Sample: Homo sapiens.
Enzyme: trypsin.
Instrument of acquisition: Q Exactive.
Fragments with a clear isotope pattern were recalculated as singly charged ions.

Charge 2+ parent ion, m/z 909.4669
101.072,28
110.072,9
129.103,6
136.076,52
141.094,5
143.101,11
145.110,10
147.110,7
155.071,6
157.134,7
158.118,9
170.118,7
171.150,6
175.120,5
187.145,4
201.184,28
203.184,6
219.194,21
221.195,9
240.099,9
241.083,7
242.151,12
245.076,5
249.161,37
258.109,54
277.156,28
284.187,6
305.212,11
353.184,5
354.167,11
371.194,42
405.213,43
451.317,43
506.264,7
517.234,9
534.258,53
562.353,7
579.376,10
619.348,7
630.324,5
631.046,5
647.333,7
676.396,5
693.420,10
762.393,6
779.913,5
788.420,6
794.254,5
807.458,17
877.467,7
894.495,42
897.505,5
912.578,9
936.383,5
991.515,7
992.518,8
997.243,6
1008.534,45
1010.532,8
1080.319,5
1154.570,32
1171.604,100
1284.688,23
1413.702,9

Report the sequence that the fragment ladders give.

Neutral precursor mass: 1816.919 Da, from m/z 909.4669 at charge 2+.

y-ion ladder, read starting at the C-terminus, from H2O plus a proton (19.018):
y1 451.317: +432.299 = K(+304.21)
y2 579.376: +128.059 = Q
y3 693.420: +114.044 = N
y4 807.458: +114.038 = N
y5 894.495: +87.037 = S
y6 1008.534: +114.039 = N
y7 1171.604: +163.070 = Y
y8 1284.688: +113.084 = L/I
Last y -> MH+ (whole peptide): 533.24 = a gap of unknown composition

b ladder as read from the N-terminus, with a proton (1.007) as the base:
b2 277.156: +276.149 = maybe L/I + Y; order not shown
b3 405.213: +128.057 = Q
b4 534.258: +129.045 = E
b5 647.333: +113.075 = L/I

These singly charged ions give only part of the sequence: <276.149>QELYNSNNQK[iTRAQ8plex]. Leu and Ile weigh the same, so both are written L.

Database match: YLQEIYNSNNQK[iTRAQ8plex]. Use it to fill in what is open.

YL accounts for the 276.149 gap (calc. 276.147).
The whole peptide comes to 1816.926 Da, against 1816.919 measured.

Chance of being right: 0.99
Annotation:
* 451.317 = y1 +K[iTRAQ8plex]
* 579.376 = y2 +Q
* 693.420 = y3 +N
* 807.458 = y4 +N
* 894.495 = y5 +S
* 1008.534 = y6 +N
* 1171.604 = y7 +Y
* 1284.688 = y8 +I
* 1413.702 = y9 +E
* 277.156 = b2 +YL
* 405.213 = b3 +Q
* 534.258 = b4 +E
* 647.333 = b5 +I
* 562.353 = y2-NH3
* 676.396 = y3-NH3
* 877.467 = y5-NH3
* 991.515 = y6-NH3
* 1154.570 = y7-NH3
* 762.393 = y10-H2O²⁺
* 517.234 = b4-NH3
* 630.324 = b5-NH3
* 249.161 = a2
* 506.264 = a4
* 619.348 = a5
* 240.099 = internal-QE-H2O
* 242.151 = internal-LQ
* 258.109 = internal-QE
* 353.184 = internal-LQE-H2O
* 371.194 = internal-LQE
* 101.072 = immonium Q
* 136.076 = immonium Y
* 305.212 = whole tag
* 992.518 = y6-NH3 13C